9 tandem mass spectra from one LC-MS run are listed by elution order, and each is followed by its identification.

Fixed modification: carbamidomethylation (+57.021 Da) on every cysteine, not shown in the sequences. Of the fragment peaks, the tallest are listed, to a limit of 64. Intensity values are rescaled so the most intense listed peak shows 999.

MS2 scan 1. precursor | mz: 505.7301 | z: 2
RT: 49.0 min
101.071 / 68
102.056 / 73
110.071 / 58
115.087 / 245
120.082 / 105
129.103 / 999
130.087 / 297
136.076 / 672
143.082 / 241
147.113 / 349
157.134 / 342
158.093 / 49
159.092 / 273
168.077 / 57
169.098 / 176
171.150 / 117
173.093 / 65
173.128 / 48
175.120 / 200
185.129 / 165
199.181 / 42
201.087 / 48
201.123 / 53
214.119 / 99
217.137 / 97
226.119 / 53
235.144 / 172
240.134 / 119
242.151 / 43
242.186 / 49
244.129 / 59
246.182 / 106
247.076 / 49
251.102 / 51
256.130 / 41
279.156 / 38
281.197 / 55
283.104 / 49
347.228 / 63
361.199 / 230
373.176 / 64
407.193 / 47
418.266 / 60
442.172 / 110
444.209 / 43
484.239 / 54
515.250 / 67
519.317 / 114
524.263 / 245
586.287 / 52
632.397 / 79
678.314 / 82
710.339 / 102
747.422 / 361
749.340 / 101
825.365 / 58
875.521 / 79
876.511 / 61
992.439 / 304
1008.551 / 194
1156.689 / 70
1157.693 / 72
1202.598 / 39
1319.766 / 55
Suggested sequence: QGDWYWR
Reliability: 99%
Runners-up: none
Molecular formula: C48H59N13O12
Backbone bonds with an ion: 5 of 6
Source protein: FecR domain-containing protein (FUT82_09700, A0A0B7GVK9)
Location: 572-578
Ion assignments:
175.120,y1
361.199,y2
524.263,y3
710.339,y4
825.365,y5
168.077,b2-18
283.104,b3-18
101.071,a1
158.093,a2
136.076,immonium Y
159.092,immonium W
Likely interfering peptide: IAAAEKDYPALKDLTATVK [z=4] - y1 147.113, b2 185.129, y2 246.182, y3 347.228, y4 418.266, y5 519.317, y6 632.397, y7 747.422, y8 875.521, y11 1156.689, y12 1319.766

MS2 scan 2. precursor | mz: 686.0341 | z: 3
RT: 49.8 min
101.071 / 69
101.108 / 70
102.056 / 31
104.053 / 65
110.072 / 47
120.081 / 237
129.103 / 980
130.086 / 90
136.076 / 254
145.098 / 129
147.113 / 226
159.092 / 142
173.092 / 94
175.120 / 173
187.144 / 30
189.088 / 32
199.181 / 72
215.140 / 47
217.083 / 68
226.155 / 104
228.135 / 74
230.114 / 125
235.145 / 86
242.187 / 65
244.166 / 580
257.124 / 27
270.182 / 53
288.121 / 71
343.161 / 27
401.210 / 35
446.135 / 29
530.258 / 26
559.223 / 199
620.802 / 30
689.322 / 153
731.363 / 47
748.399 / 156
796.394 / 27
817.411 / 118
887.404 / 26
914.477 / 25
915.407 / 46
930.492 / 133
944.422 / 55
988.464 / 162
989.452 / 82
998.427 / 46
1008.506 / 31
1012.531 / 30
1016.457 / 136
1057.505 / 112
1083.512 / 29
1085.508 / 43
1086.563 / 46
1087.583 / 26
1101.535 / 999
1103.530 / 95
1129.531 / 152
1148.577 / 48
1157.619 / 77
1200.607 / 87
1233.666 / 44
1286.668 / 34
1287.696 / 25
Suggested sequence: IKLNDWEAGVLKEEQQR
Reliability: 90%
Runners-up: none
Molecular formula: C90H146N26O29
Backbone bonds with an ion: 7 of 16
Source protein: DEAD/DEAH box helicase (FUT82_12490, A0AAE6M970)
Location: 794-810
Ion assignments:
175.120,y1
689.322,y5
817.411,y6
930.492,y7
1157.619,y10
1286.668,y11
242.187,b2
1012.531,y8-17
226.155,b4-18(2+)
101.071,immonium Q
101.108,immonium K
102.056,immonium E
159.092,immonium W

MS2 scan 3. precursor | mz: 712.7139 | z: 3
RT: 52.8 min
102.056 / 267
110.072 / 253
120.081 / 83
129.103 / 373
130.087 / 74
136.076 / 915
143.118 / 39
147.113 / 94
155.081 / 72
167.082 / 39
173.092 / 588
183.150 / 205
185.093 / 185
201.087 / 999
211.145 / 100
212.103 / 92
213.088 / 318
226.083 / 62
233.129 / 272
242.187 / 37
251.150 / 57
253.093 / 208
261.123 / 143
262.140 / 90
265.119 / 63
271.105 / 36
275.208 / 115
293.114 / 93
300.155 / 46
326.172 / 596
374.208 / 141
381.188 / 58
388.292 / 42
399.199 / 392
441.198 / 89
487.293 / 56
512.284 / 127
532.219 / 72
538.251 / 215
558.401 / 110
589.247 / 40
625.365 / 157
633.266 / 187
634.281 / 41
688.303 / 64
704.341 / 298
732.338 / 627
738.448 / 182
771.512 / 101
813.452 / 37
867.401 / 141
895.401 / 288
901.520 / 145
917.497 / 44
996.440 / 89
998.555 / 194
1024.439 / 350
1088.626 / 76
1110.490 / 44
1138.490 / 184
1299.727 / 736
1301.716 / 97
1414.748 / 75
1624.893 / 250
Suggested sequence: AEVPDPLDPNSTENVGLLKK
Reliability: 99%
Runners-up: none
Molecular formula: C93H154N24O33
Backbone bonds with an ion: 11 of 19
Ion assignments:
147.113,y1
275.208,y2
388.292,y3
558.401,y5
771.512,y7
1088.626,y10
1299.727,y12
1414.748,y13
1624.893,y15
201.087,b2
300.155,b3
129.103,y1-18
130.087,y1-17
173.092,a2
326.172,int. EVP
441.198,int. EVPD
538.251,int. PDPLD
102.056,immonium E
Likely interfering peptide: DRMETVYENPYILIHDK [z=3] - y2 262.140, y3 399.199, y4 512.284, b4 532.219, y5 625.365, b5 633.266, b6 732.338, y6 738.448, b7 895.401, y7 901.520, b8 1024.439, b9 1138.490

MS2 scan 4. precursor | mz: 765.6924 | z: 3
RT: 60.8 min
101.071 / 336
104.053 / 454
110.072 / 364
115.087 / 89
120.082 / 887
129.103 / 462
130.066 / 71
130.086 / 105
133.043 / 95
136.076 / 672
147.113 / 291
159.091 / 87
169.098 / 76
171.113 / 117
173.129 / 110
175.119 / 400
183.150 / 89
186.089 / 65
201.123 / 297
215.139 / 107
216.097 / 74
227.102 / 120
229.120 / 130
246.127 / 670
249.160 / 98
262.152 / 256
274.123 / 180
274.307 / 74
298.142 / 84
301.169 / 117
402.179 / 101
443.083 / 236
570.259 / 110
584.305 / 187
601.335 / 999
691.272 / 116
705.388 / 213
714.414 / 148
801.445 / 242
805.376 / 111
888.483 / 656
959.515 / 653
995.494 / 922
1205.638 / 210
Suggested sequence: CIQSSDAQLDSMASSLPESLR
Reliability: 90%
Runners-up: none
Molecular formula: C92H155N27O37S2
Backbone bonds with an ion: 9 of 20
Source protein: 23S rRNA (Guanosine(2251)-2'-O)-methyltransferase RlmB (rlmB, A0A0B7GUS9)
Location: 50-70
Ion assignments:
175.119,y1
601.335,y5
301.169,y5(2+)
714.414,y6
801.445,y7
888.483,y8
959.515,y9
274.123,b2
402.179,b3
691.272,b6
584.305,y5-17
133.043,a1
246.127,a2
173.129,int. SL-28
201.123,int. SL
216.097,int. QS
227.102,int. PE
229.120,int. LD
101.071,immonium Q
104.053,immonium M

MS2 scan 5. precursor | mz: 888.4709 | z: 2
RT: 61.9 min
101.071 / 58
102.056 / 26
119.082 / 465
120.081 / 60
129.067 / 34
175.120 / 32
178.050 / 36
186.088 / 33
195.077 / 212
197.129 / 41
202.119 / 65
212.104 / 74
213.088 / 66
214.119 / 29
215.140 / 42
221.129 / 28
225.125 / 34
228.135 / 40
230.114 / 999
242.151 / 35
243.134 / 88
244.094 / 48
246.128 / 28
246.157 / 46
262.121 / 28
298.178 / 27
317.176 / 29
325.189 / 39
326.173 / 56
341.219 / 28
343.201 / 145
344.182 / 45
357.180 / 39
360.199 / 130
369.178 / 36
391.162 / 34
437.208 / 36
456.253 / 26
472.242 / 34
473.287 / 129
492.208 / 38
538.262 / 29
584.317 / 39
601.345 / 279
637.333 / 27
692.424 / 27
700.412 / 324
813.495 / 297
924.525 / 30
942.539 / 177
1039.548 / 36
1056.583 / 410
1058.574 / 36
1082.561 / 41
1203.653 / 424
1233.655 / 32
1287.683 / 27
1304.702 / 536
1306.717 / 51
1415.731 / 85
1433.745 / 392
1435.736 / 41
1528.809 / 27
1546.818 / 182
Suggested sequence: TQLETFNEIVQLNRA
Reliability: 99%
Runners-up: none
Molecular formula: C77H126N22O26
Backbone bonds with an ion: 12 of 14
Source protein: (R)-2-hydroxyglutaryl-CoA dehydratase subunit beta (hgdB, A0A0B7GRP3)
Location: 368-382
Ion assignments:
246.157,y2
360.199,y3
473.287,y4
601.345,y5
700.412,y6
813.495,y7
942.539,y8
1056.583,y9
1203.653,y10
1304.702,y11
1433.745,y12
1546.818,y13
230.114,b2
343.201,b3
472.242,b4
584.317,y5-17
924.525,y8-18
1039.548,y9-17
1287.683,y11-17
1415.731,y12-18
1528.809,y13-18
212.104,b2-18
213.088,b2-17
325.189,b3-18
326.173,b3-17
202.119,a2
215.140,int. LE-28
225.125,int. LE-18
228.135,int. VQ
242.151,int. QL
243.134,int. LE
244.094,int. NE
262.121,int. FN
341.219,int. IVQ
344.182,int. LET
357.180,int. NEI
391.162,int. FNE
492.208,int. ETFN
101.071,immonium Q
102.056,immonium E
120.081,immonium F

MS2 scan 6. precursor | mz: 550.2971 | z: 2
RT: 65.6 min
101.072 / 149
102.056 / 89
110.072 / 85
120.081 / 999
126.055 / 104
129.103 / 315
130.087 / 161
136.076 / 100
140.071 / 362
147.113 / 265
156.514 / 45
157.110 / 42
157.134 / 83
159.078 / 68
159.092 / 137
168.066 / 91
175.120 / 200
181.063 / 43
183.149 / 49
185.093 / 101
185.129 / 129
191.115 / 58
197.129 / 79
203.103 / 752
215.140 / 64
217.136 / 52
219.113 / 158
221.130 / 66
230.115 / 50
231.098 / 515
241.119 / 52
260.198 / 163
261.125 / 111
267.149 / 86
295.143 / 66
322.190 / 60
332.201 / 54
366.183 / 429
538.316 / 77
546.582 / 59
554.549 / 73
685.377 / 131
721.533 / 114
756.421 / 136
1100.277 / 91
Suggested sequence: TEIAFFMIK
Reliability: 99%
Runners-up: none
Molecular formula: C53H82N10O13S
Backbone bonds with an ion: 6 of 8
Ion assignments:
147.113,y1
260.198,y2
538.316,y4
685.377,y5
756.421,y6
231.098,b2
129.103,y1-18
130.087,y1-17
203.103,a2
157.134,int. IA-28
185.129,int. IA
219.113,int. AF
267.149,int. FF-28
295.143,int. FF
332.201,int. IAF
366.183,int. AFF
102.056,immonium E
120.081,immonium F

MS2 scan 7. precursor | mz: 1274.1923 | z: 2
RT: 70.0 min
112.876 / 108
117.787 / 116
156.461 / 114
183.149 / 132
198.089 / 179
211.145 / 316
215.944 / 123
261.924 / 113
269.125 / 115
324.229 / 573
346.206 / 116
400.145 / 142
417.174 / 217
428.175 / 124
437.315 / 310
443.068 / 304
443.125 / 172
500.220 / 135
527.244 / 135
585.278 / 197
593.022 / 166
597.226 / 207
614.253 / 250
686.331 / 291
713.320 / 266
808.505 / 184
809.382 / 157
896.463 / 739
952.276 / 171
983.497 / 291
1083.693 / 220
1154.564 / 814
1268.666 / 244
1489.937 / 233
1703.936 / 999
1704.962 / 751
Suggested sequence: VSGSNANTIPIIILGNSPITSTYSK
Reliability: 90%
Runners-up: none
Molecular formula: C112H187N29O38
Backbone bonds with an ion: 6 of 24
Ion assignments:
585.278,y5
686.331,y6
896.463,y8
983.497,y9
1154.564,y11
1703.936,y16
428.175,b5-17
713.320,b8-18

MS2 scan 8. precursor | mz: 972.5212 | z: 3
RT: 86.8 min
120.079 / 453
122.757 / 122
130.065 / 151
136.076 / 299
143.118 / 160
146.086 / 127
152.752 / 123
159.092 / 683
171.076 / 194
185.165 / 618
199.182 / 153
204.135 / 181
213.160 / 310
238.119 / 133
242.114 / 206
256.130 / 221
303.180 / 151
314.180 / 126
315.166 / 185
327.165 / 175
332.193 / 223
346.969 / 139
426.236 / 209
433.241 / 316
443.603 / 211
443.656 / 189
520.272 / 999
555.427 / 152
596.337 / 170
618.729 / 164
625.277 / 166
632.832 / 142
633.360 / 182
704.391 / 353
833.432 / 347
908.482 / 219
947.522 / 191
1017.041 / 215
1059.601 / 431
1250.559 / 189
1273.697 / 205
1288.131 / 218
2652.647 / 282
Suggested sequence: ASTPGTAVGLAWTSLGGDTLLIEAISTQGK
Reliability: 90%
Runners-up: none
Molecular formula: C128H211N33O44
Backbone bonds with an ion: 8 of 29
Source protein: Lon protease (lon, A0A0B7GSF2)
Location: 651-680
Ion assignments:
204.135,y2
332.193,y3
433.241,y4
520.272,y5
633.360,y6
704.391,y7
833.432,y8
1059.601,y10
314.180,y3-18
315.166,y3-17
242.114,b3-18
908.482,b11-18
238.119,int. TPG-18
256.130,int. TPG
327.165,int. PGTA
426.236,int. PGTAV
159.092,immonium W

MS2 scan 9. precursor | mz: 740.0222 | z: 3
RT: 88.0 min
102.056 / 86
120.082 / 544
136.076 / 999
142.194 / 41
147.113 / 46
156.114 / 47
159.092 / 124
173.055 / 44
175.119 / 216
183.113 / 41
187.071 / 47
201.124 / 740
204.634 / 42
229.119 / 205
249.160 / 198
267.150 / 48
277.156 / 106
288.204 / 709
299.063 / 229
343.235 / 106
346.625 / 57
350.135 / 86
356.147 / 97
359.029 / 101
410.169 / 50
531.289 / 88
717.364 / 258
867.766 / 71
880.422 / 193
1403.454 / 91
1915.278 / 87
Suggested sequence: DLGEYLEIYNQYWQDIR
Reliability: 90%
Runners-up: none
Molecular formula: C102H144N24O32
Backbone bonds with an ion: 6 of 16
Source protein: ABC transporter, solute-binding protein (FUT82_00675, A0A0B7GUI3)
Location: 327-343
Ion assignments:
175.119,y1
288.204,y2
531.289,y4
717.364,y5
880.422,y6
229.119,b2
201.124,a2
187.071,int. GE
249.160,int. YL-28
277.156,int. YL
350.135,int. GEY
102.056,immonium E
136.076,immonium Y
159.092,immonium W

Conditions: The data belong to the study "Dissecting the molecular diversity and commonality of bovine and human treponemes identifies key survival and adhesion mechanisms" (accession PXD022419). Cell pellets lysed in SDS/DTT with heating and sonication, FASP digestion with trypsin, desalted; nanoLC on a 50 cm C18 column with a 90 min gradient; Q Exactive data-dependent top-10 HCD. Enzyme: trypsin. Instrument = Q Exactive.